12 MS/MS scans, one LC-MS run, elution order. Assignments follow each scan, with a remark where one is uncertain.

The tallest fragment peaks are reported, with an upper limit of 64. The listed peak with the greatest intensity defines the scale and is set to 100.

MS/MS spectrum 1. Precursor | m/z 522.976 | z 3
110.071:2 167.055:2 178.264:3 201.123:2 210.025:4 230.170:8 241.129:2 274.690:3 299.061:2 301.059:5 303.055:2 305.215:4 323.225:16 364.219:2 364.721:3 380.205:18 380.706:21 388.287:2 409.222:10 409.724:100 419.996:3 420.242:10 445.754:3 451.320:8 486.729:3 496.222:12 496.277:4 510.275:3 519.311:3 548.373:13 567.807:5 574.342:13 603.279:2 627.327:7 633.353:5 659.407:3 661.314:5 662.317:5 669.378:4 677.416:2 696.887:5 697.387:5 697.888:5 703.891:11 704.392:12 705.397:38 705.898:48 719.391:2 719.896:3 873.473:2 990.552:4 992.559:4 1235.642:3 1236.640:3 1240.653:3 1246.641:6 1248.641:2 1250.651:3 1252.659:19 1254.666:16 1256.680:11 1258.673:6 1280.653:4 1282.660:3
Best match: [TMTpro]-DVNTREPK[TMTpro]
Match probability: 90%
PTMs: a TMTpro tag on the N-terminus and a TMTpro tag on K8; Backbone bonds with an ion: 6 of 7; Measured neutral mass: 1565.906 Da; Residues whose order the peaks leave open: T4-R5
Fragment assignments:
110.071 2 ?
167.055 2 ?
178.264 3 ?
201.123 2 ?
210.025 4 ?
230.170 8 ?
241.129 2 ?
274.690 3 y2 2+
299.061 2 ?
301.059 5 ?
303.055 2 ?
305.215 4 whole tag
323.225 16 ?
364.219 2 ?
364.721 3 ?
380.205 18 ?
380.706 21 ?
388.287 2 ?
409.222 10 ?
409.724 100 ?
419.996 3 ?
420.242 10 b1
445.754 3 b5 2+
451.320 8 y1
486.729 3 ?
496.222 12 ?
496.277 4 ?
510.275 3 b6 2+
519.311 3 b2
548.373 13 y2
567.807 5 ?
574.342 13 y7 2+
603.279 2 ?
627.327 7 ?
633.353 5 b3
659.407 3 y3-H2O
661.314 5 ?
662.317 5 ?
669.378 4 ?
677.416 2 y3
696.887 5 ?
697.387 5 ?
697.888 5 ?
703.891 11 ?
704.392 12 ?
705.397 38 ?
705.898 48 ?
719.391 2 ?
719.896 3 ?
873.473 2 b5-NH3
990.552 4 ?
992.559 4 ?
1235.642 3 ?
1236.640 3 ?
1240.653 3 ?
1246.641 6 ?
1248.641 2 ?
1250.651 3 ?
1252.659 19 ?
1254.666 16 ?
1256.680 11 ?
1258.673 6 ?
1280.653 4 ?
1282.660 3 ?

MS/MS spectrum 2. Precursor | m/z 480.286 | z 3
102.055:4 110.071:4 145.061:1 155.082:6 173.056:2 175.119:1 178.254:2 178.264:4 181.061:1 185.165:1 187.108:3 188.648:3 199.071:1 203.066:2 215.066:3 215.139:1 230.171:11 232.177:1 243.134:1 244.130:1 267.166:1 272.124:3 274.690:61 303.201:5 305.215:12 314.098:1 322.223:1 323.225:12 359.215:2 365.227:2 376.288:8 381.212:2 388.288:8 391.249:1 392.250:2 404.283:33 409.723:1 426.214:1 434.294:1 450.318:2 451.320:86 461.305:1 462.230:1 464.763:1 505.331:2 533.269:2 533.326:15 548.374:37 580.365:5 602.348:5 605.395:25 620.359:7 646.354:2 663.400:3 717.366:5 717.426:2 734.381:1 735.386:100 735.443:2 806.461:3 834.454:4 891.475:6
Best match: [TMTpro]-VESDVGPK[TMTpro]
Match probability: 99%
PTMs: a TMTpro tag on the N-terminus and a TMTpro tag on K8; Backbone bonds with an ion: 7 of 7; Measured neutral mass: 1437.836 Da; Residues whose order the peaks leave open: none
Fragment assignments:
102.055 4 immonium E
110.071 4 ?
145.061 1 ?
155.082 6 internal GP
173.056 2 ?
175.119 1 ?
178.254 2 ?
178.264 4 ?
181.061 1 ?
185.165 1 ?
187.108 3 ?
188.648 3 ?
199.071 1 ?
203.066 2 internal SD
215.066 3 ?
215.139 1 ?
230.171 11 ?
232.177 1 ?
243.134 1 ?
244.130 1 ?
267.166 1 ?
272.124 3 internal DVG
274.690 61 y2 2+
303.201 5 y3 2+
305.215 12 whole tag
314.098 1 ?
322.223 1 ?
323.225 12 ?
359.215 2 ?
365.227 2 ?
376.288 8 a1
381.212 2 ?
388.288 8 ?
391.249 1 ?
392.250 2 ?
404.283 33 b1
409.723 1 ?
426.214 1 ?
434.294 1 y1-NH3
450.318 2 ?
451.320 86 y1
461.305 1 ?
462.230 1 ?
464.763 1 ?
505.331 2 a2
533.269 2 ?
533.326 15 b2
548.374 37 y2
580.365 5 ?
602.348 5 b3-H2O
605.395 25 y3
620.359 7 b3
646.354 2 ?
663.400 3 ?
717.366 5 ?
717.426 2 ?
734.381 1 ?
735.386 100 b4
735.443 2 ?
806.461 3 a5
834.454 4 b5
891.475 6 b6

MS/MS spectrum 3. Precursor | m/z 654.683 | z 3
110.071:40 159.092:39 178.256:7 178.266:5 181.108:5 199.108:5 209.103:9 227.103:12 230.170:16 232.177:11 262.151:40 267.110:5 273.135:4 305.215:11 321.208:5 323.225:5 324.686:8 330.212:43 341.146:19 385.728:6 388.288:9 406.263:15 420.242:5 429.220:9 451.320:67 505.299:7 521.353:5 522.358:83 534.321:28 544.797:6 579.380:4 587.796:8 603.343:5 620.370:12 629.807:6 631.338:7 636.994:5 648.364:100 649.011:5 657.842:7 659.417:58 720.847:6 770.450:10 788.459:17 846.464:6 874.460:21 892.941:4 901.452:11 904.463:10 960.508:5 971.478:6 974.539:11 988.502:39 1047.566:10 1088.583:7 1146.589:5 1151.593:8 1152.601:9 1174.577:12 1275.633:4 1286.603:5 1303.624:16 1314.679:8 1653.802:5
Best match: [TMTpro]-TQNPENWEHAK[TMTpro]
Match probability: 99%
PTMs: a TMTpro tag on the N-terminus and a TMTpro tag on K11; Backbone bonds with an ion: 9 of 10; Measured neutral mass: 1961.027 Da; Residues whose order the peaks leave open: P4-E5
Fragment assignments:
110.071 40 immonium H
159.092 39 immonium W
178.256 7 ?
178.266 5 ?
181.108 5 internal HA-CO
199.108 5 internal PE-CO
209.103 9 internal HA
227.103 12 internal PE
230.170 16 ?
232.177 11 ?
262.151 40 ?
267.110 5 internal EH
273.135 4 ?
305.215 11 whole tag
321.208 5 ?
323.225 5 ?
324.686 8 ?
330.212 43 y3 2+
341.146 19 internal NPE
385.728 6 y4-H2O 2+
388.288 9 ?
406.263 15 b1
420.242 5 ?
429.220 9 ?
451.320 67 y1
505.299 7 ?
521.353 5 ?
522.358 83 y2
534.321 28 b2
544.797 6 y6 2+
579.380 4 ?
587.796 8 ?
603.343 5 ?
620.370 12 a3
629.807 6 ?
631.338 7 b3-NH3
636.994 5 ?
648.364 100 b3
649.011 5 parent-NH3 3+
657.842 7 y8 2+
659.417 58 y3
720.847 6 b9 2+
770.450 10 y4-H2O
788.459 17 y4
846.464 6 a5
874.460 21 b5
892.941 4 ?
901.452 11 ?
904.463 10 ?
960.508 5 a6
971.478 6 b6-NH3
974.539 11 y5
988.502 39 b6
1047.566 10 ?
1088.583 7 y6
1146.589 5 a7
1151.593 8 ?
1152.601 9 ?
1174.577 12 b7
1275.633 4 a8
1286.603 5 b8-NH3
1303.624 16 b8
1314.679 8 y8
1653.802 5 ?

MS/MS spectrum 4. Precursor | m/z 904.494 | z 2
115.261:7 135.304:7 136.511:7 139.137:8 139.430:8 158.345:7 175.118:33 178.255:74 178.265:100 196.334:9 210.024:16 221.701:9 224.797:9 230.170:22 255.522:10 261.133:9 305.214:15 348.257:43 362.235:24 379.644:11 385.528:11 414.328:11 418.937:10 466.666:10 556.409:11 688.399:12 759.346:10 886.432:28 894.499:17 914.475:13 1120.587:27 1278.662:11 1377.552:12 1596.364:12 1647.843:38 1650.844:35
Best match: [TMTpro]-GPAGTPEC[Carbamidomethyl]PVLIHR
Match probability: 90%
PTMs: a TMTpro tag on the N-terminus and carbamidomethylation on C8; Backbone bonds with an ion: 5 of 13; Measured neutral mass: 1806.973 Da; Residues whose order the peaks leave open: P2-A3, G4-T5, P6-E7, C8-H13
Fragment assignments:
115.261 7 ?
135.304 7 ?
136.511 7 ?
139.137 8 ?
139.430 8 ?
158.345 7 ?
175.118 33 y1
178.255 74 ?
178.265 100 ?
196.334 9 ?
210.024 16 ?
221.701 9 ?
224.797 9 ?
230.170 22 ?
255.522 10 ?
261.133 9 ?
305.214 15 whole tag
348.257 43 ?
362.235 24 b1
379.644 11 ?
385.528 11 ?
414.328 11 ?
418.937 10 ?
466.666 10 ?
556.409 11 ?
688.399 12 b5
759.346 10 ?
886.432 28 ?
894.499 17 y7
914.475 13 b7
1120.587 27 y9
1278.662 11 y11
1377.552 12 ?
1596.364 12 ?
1647.843 38 ?
1650.844 35 ?

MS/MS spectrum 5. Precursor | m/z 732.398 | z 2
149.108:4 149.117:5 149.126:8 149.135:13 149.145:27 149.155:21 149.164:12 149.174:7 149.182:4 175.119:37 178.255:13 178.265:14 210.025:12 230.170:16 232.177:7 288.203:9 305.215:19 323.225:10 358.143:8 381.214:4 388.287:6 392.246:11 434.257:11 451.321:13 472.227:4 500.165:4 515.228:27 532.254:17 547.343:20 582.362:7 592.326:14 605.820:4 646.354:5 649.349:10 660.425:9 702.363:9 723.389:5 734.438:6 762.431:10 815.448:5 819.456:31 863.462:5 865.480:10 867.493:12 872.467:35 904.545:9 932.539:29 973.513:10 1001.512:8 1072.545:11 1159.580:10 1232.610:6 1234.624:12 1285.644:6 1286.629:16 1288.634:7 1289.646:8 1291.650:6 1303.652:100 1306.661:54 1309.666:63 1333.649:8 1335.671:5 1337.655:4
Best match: [TMTpro]-SAEGIGLPMER
Match probability: 99%
PTMs: a TMTpro tag on the N-terminus; Backbone bonds with an ion: 8 of 10; Measured neutral mass: 1462.781 Da; Residues whose order the peaks leave open: P8-E10
Fragment assignments:
149.108 4 ?
149.117 5 ?
149.126 8 ?
149.135 13 ?
149.145 27 ?
149.155 21 ?
149.164 12 ?
149.174 7 ?
149.182 4 ?
175.119 37 y1
178.255 13 ?
178.265 14 ?
210.025 12 ?
230.170 16 ?
232.177 7 ?
288.203 9 ?
305.215 19 whole tag
323.225 10 ?
358.143 8 internal PME
381.214 4 ?
388.287 6 ?
392.246 11 b1
434.257 11 ?
451.321 13 ?
472.227 4 ?
500.165 4 ?
515.228 27 y4-NH3
532.254 17 y4
547.343 20 ?
582.362 7 ?
592.326 14 b3
605.820 4 ?
646.354 5 ?
649.349 10 b4
660.425 9 ?
702.363 9 y6
723.389 5 parent-H2O 2+
734.438 6 a5
762.431 10 b5
815.448 5 y7
819.456 31 b6
863.462 5 ?
865.480 10 ?
867.493 12 ?
872.467 35 y8
904.545 9 a7
932.539 29 b7
973.513 10 ?
1001.512 8 y9
1072.545 11 y10
1159.580 10 ?
1232.610 6 ?
1234.624 12 ?
1285.644 6 ?
1286.629 16 ?
1288.634 7 ?
1289.646 8 ?
1291.650 6 ?
1303.652 100 ?
1306.661 54 ?
1309.666 63 ?
1333.649 8 ?
1335.671 5 ?
1337.655 4 ?

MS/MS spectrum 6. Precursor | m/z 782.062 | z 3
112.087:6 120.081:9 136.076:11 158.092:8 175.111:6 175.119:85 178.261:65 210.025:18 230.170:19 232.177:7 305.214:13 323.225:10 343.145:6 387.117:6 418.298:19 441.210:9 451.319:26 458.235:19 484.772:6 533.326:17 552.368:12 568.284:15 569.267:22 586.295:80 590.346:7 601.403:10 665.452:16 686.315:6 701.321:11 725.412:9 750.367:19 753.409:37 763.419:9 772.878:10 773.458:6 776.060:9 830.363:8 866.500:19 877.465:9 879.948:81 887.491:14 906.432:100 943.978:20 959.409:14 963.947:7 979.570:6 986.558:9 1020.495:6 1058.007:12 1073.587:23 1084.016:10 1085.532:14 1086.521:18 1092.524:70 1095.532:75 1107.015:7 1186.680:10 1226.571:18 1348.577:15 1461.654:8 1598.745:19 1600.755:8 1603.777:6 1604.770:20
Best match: [TMTpro]-IDGYIISYREEDQPADR
Match probability: 99%
PTMs: a TMTpro tag on the N-terminus; Backbone bonds with an ion: 12 of 16; Measured neutral mass: 2343.164 Da; Residues whose order the peaks leave open: S7-R9, P14-D16
Fragment assignments:
112.087 6 immonium R-NH3
120.081 9 ?
136.076 11 immonium Y
158.092 8 y1-NH3
175.111 6 ?
175.119 85 y1
178.261 65 ?
210.025 18 ?
230.170 19 ?
232.177 7 ?
305.214 13 whole tag
323.225 10 ?
343.145 6 ?
387.117 6 ?
418.298 19 b1
441.210 9 y4-NH3
451.319 26 ?
458.235 19 y4
484.772 6 ?
533.326 17 b2
552.368 12 ?
568.284 15 y5-H2O
569.267 22 y5-NH3
586.295 80 y5
590.346 7 b3
601.403 10 ?
665.452 16 ?
686.315 6 ?
701.321 11 y6
725.412 9 a4
750.367 19 ?
753.409 37 b4
763.419 9 ?
772.878 10 ?
773.458 6 ?
776.060 9 parent-H2O 3+
830.363 8 y7
866.500 19 b5
877.465 9 ?
879.948 81 b12 2+
887.491 14 ?
906.432 100 y15 2+
943.978 20 b13 2+
959.409 14 y8
963.947 7 y16 2+
979.570 6 b6
986.558 9 ?
1020.495 6 ?
1058.007 12 ?
1073.587 23 ?
1084.016 10 ?
1085.532 14 b16 2+
1086.521 18 ?
1092.524 70 ?
1095.532 75 ?
1107.015 7 ?
1186.680 10 ?
1226.571 18 ?
1348.577 15 y11-NH3
1461.654 8 y12-NH3
1598.745 19 ?
1600.755 8 ?
1603.777 6 ?
1604.770 20 ?

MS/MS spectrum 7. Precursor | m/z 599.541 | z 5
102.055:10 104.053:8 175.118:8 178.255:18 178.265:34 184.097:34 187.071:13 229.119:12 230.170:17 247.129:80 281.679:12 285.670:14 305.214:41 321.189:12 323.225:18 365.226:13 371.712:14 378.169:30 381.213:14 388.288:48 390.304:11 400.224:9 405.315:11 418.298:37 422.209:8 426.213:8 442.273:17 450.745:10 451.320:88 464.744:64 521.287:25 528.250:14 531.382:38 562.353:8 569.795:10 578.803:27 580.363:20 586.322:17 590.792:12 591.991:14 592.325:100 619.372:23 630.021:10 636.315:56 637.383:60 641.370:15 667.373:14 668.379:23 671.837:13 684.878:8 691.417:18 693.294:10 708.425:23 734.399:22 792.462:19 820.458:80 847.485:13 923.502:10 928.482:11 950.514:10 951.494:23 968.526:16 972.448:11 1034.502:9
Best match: [TMTpro]-HQATGELDDAK[TMTpro]IIDGLAGEK[TMTpro]
Match probability: 99%
PTMs: a TMTpro tag on the N-terminus, a TMTpro tag on K11 and a TMTpro tag on K20; Backbone bonds with an ion: 16 of 19; Measured neutral mass: 2992.669 Da; Residues whose order the peaks leave open: I13-L16
Fragment assignments:
102.055 10 immonium E
104.053 8 ?
175.118 8 ?
178.255 18 ?
178.265 34 ?
184.097 34 ?
187.071 13 internal GE
229.119 12 internal LD
230.170 17 ?
247.129 80 ?
281.679 12 y2-H2O 2+
285.670 14 b2 2+
305.214 41 whole tag
321.189 12 b3 2+
323.225 18 ?
365.226 13 ?
371.712 14 b4 2+
378.169 30 ?
381.213 14 ?
388.288 48 ?
390.304 11 ?
400.224 9 b5 2+
405.315 11 ?
418.298 37 ?
422.209 8 ?
426.213 8 ?
442.273 17 b1
450.745 10 ?
451.320 88 y1
464.744 64 b6 2+
521.287 25 b7 2+
528.250 14 ?
531.382 38 ?
562.353 8 y2-H2O
569.795 10 b8-H2O 2+
578.803 27 b8 2+
580.363 20 y2
586.322 17 ?
590.792 12 ?
591.991 14 ?
592.325 100 b11 3+
619.372 23 y3-H2O
630.021 10 b12 3+
636.315 56 b9 2+
637.383 60 y3
641.370 15 b3
667.373 14 ?
668.379 23 ?
671.837 13 b10 2+
684.878 8 ?
691.417 18 ?
693.294 10 ?
708.425 23 y4
734.399 22 internal DDAK[TMTpro]
792.462 19 ?
820.458 80 ?
847.485 13 ?
923.502 10 ?
928.482 11 b6
950.514 10 ?
951.494 23 ?
968.526 16 ?
972.448 11 ?
1034.502 9 ?

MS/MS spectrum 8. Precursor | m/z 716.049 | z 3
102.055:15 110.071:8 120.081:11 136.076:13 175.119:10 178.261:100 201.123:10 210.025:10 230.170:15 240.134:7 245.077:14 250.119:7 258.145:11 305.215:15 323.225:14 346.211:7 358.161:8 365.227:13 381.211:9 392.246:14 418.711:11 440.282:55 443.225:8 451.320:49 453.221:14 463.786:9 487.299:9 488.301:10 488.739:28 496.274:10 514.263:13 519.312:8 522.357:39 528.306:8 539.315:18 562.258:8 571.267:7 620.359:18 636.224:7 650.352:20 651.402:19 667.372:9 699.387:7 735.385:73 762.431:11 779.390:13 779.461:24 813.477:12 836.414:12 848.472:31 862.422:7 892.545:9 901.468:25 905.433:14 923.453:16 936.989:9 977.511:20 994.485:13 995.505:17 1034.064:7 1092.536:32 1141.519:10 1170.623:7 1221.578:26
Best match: [TMTpro]-DVMEGSAM[Oxidation]LIQEAK[TMTpro]
Match probability: 99%
PTMs: a TMTpro tag on the N-terminus, oxidation on M8 and a TMTpro tag on K14; Backbone bonds with an ion: 12 of 13; Measured neutral mass: 2145.125 Da; Residues whose order the peaks leave open: D1-V2
Fragment assignments:
102.055 15 immonium E
110.071 8 ?
120.081 11 ?
136.076 13 ?
175.119 10 ?
178.261 100 ?
201.123 10 ?
210.025 10 ?
230.170 15 ?
240.134 7 ?
245.077 14 ?
250.119 7 ?
258.145 11 ?
305.215 15 whole tag
323.225 14 ?
346.211 7 ?
358.161 8 ?
365.227 13 ?
381.211 9 ?
392.246 14 a1
418.711 11 ?
440.282 55 ?
443.225 8 ?
451.320 49 y1
453.221 14 ?
463.786 9 ?
487.299 9 ?
488.301 10 ?
488.739 28 ?
496.274 10 ?
514.263 13 ?
519.312 8 b2
522.357 39 y2
528.306 8 ?
539.315 18 ?
562.258 8 ?
571.267 7 ?
620.359 18 ?
636.224 7 ?
650.352 20 b3
651.402 19 y3
667.372 9 ?
699.387 7 ?
735.385 73 ?
762.431 11 y4-NH3
779.390 13 b4
779.461 24 y4
813.477 12 ?
836.414 12 b5
848.472 31 ?
862.422 7 ?
892.545 9 y5
901.468 25 ?
905.433 14 b6-H2O
923.453 16 b6
936.989 9 ?
977.511 20 ?
994.485 13 b7
995.505 17 ?
1034.064 7 ?
1092.536 32 ?
1141.519 10 b8
1170.623 7 ?
1221.578 26 ?

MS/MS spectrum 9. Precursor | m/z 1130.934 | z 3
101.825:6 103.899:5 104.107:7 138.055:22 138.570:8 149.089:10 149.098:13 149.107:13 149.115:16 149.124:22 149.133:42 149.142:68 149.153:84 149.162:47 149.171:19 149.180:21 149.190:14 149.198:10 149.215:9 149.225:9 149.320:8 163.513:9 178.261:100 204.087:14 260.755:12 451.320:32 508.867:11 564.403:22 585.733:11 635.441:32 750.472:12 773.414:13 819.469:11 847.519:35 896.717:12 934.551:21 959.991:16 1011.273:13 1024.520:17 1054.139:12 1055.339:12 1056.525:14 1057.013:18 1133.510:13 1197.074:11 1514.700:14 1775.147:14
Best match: [TMTpro]-M[Oxidation]K[TMTpro]PIEEGVEDDDEVFVSPDALK[TMTpro]
Match probability: 90%
PTMs: a TMTpro tag on the N-terminus, oxidation on M1, a TMTpro tag on K2 and a TMTpro tag on K22; Backbone bonds with an ion: 7 of 21; Measured neutral mass: 3389.780 Da; Residues whose order the peaks leave open: M1-E13, V14-V16
Fragment assignments:
101.825 6 ?
103.899 5 ?
104.107 7 ?
138.055 22 ?
138.570 8 ?
149.089 10 ?
149.098 13 ?
149.107 13 ?
149.115 16 ?
149.124 22 ?
149.133 42 ?
149.142 68 ?
149.153 84 ?
149.162 47 ?
149.171 19 ?
149.180 21 ?
149.190 14 ?
149.198 10 ?
149.215 9 ?
149.225 9 ?
149.320 8 ?
163.513 9 ?
178.261 100 ?
204.087 14 ?
260.755 12 ?
451.320 32 y1
508.867 11 ?
564.403 22 y2
585.733 11 ?
635.441 32 y3
750.472 12 y4
773.414 13 ?
819.469 11 ?
847.519 35 y5
896.717 12 ?
934.551 21 y6
959.991 16 ?
1011.273 13 ?
1024.520 17 ?
1054.139 12 ?
1055.339 12 ?
1056.525 14 b13 2+
1057.013 18 ?
1133.510 13 ?
1197.074 11 y19-NH3 2+
1514.700 14 ?
1775.147 14 ?

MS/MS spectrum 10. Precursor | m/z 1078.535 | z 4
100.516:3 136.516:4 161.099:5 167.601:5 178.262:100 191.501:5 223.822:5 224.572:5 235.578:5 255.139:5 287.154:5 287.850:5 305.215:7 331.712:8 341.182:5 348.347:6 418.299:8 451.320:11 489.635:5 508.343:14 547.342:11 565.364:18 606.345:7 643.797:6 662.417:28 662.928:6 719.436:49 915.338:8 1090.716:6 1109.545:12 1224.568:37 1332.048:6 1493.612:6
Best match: [TMTpro]-IEFDNDADPMSESK[TMTpro]EDQWM[Oxidation]GVTVQSQGPGGK[TMTpro]
Match probability: 45%
Next best: [TMTpro]-IEFDNDADPM[Oxidation]SESK[TMTpro]EDQWMGVTVQSQGPGGK[TMTpro] (confidence 45%)
The peaks do not settle the modification site.
Measured neutral mass: 4310.111 Da
Fragment assignments, assuming the first:
100.516 3 ?
136.516 4 ?
161.099 5 ?
167.601 5 ?
178.262 100 ?
191.501 5 ?
223.822 5 ?
224.572 5 ?
235.578 5 ?
255.139 5 ?
287.154 5 ?
287.850 5 ?
305.215 7 whole tag
331.712 8 y4 2+
341.182 5 ?
348.347 6 ?
418.299 8 b1
451.320 11 y1
489.635 5 ?
508.343 14 y2
547.342 11 b2
565.364 18 y3
606.345 7 ?
643.797 6 ?
662.417 28 y4
662.928 6 ?
719.436 49 y5
915.338 8 ?
1090.716 6 ?
1109.545 12 b7
1224.568 37 b8
1332.048 6 ?
1493.612 6 ?

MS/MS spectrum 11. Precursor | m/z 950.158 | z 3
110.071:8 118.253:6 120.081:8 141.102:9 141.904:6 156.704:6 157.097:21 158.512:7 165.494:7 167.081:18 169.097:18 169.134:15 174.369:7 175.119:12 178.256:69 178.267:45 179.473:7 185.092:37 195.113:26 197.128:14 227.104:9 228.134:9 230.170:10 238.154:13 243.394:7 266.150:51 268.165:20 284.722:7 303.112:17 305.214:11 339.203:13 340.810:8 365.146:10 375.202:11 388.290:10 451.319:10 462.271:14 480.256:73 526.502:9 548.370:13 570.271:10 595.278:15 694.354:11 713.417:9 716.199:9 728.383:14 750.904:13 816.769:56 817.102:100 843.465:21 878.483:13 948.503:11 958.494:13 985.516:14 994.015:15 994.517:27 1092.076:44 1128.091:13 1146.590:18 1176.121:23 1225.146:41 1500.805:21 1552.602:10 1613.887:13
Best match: [Acetyl]-SSPSPPAPVAC[Carbamidomethyl]AAISASEK[TMTpro]VDGFTR
Match probability: 90%
PTMs: acetylation on the N-terminus, carbamidomethylation on C11 and a TMTpro tag on K19; Backbone bonds with an ion: 11 of 24; Measured neutral mass: 2847.452 Da; Residues whose order the peaks leave open: S1-P5, P8-V9, S15-K19, V20-D21, G22-T24
Fragment assignments:
110.071 8 ?
118.253 6 ?
120.081 8 immonium F
141.102 9 ?
141.904 6 ?
156.704 6 ?
157.097 21 ?
158.512 7 ?
165.494 7 ?
167.081 18 ?
169.097 18 ?
169.134 15 ?
174.369 7 ?
175.119 12 y1
178.256 69 ?
178.267 45 ?
179.473 7 ?
185.092 37 ?
195.113 26 ?
197.128 14 ?
227.104 9 ?
228.134 9 ?
230.170 10 ?
238.154 13 ?
243.394 7 ?
266.150 51 internal PPA
268.165 20 internal APV
284.722 7 ?
303.112 17 internal AC[Carbamidomethyl]A
305.214 11 whole tag
339.203 13 internal APVA
340.810 8 ?
365.146 10 ?
375.202 11 ?
388.290 10 ?
451.319 10 ?
462.271 14 internal PPAPV
480.256 73 y4
526.502 9 ?
548.370 13 ?
570.271 10 internal PVAC[Carbamidomethyl]AA
595.278 15 b6
694.354 11 y6
713.417 9 ?
716.199 9 ?
728.383 14 ?
750.904 13 y11 2+
816.769 56 ?
817.102 100 ?
843.465 21 ?
878.483 13 y14 2+
948.503 11 ?
958.494 13 y15 2+
985.516 14 ?
994.015 15 y16 2+
994.517 27 y16 2+ iso1
1092.076 44 y18 2+
1128.091 13 ?
1146.590 18 ?
1176.121 23 y20 2+
1225.146 41 ?
1500.805 21 y11
1552.602 10 ?
1613.887 13 y12

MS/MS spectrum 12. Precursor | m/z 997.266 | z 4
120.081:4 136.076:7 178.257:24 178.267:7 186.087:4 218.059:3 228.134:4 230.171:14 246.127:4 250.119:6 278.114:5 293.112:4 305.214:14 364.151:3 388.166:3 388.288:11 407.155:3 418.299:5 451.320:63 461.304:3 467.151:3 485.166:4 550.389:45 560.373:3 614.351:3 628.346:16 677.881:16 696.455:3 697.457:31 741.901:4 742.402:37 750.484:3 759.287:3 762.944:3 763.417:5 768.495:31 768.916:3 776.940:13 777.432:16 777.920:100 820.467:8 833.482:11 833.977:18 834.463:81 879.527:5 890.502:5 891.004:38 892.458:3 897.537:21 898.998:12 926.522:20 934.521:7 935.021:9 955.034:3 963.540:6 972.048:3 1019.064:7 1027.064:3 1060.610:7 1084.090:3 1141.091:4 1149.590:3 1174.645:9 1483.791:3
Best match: [TMTpro]-MK[TMTpro]EEEVEALLAGQEDSNGC[Carbamidomethyl]INYEAFVK[TMTpro]
Match probability: 99%
PTMs: a TMTpro tag on the N-terminus, a TMTpro tag on K2, carbamidomethylation on C19 and a TMTpro tag on K27; Backbone bonds with an ion: 17 of 26; Measured neutral mass: 3985.035 Da; Residues whose order the peaks leave open: M1-E5, E14-D15, S16-I20
Fragment assignments:
120.081 4 immonium F
136.076 7 immonium Y
178.257 24 ?
178.267 7 ?
186.087 4 internal GQ
218.059 3 internal GC[Carbamidomethyl]
228.134 4 internal IN
230.171 14 ?
246.127 4 ?
250.119 6 internal NY-CO
278.114 5 internal NY
293.112 4 internal YE
305.214 14 whole tag
364.151 3 internal YEA
388.166 3 internal C[Carbamidomethyl]IN
388.288 11 ?
407.155 3 internal NYE
418.299 5 ?
451.320 63 y1
461.304 3 ?
467.151 3 ?
485.166 4 ?
550.389 45 y2
560.373 3 ?
614.351 3 ?
628.346 16 b5 2+
677.881 16 b6 2+
696.455 3 ?
697.457 31 y3
741.901 4 ?
742.402 37 b7 2+
750.484 3 y4-H2O
759.287 3 ?
762.944 3 ?
763.417 5 ?
768.495 31 y4
768.916 3 b8-H2O 2+
776.940 13 ?
777.432 16 ?
777.920 100 b8 2+
820.467 8 ?
833.482 11 ?
833.977 18 ?
834.463 81 b9 2+
879.527 5 y5-H2O
890.502 5 ?
891.004 38 b10 2+
892.458 3 ?
897.537 21 y5
898.998 12 ?
926.522 20 b11 2+
934.521 7 ?
935.021 9 ?
955.034 3 b12 2+
963.540 6 ?
972.048 3 ?
1019.064 7 b13 2+
1027.064 3 ?
1060.610 7 y6
1084.090 3 ?
1141.091 4 b15 2+
1149.590 3 ?
1174.645 9 y7
1483.791 3 b7

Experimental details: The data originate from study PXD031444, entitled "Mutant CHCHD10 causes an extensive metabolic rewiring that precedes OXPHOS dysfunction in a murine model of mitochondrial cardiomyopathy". The sample was prepared from Mus musculus. Experimental condition: material: heart. Digestion protease: trypsin. These are HCD spectra acquired on Orbitrap Fusion Lumos.